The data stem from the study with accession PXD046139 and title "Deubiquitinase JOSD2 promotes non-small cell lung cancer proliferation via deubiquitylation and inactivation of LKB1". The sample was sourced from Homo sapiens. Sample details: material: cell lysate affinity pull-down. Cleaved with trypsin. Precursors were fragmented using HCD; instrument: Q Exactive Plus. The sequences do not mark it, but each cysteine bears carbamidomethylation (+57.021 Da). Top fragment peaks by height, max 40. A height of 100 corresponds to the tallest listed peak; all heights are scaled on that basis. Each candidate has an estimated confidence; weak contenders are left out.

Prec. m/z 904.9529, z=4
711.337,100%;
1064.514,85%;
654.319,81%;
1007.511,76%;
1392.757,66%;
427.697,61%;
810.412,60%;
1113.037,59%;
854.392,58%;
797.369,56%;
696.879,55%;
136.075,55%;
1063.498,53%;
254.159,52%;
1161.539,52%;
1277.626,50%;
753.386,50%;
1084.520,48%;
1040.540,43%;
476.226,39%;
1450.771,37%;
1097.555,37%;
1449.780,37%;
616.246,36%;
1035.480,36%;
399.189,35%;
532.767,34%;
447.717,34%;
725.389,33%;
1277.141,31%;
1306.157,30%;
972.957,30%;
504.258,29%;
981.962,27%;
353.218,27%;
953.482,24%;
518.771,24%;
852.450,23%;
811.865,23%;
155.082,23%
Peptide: no confident match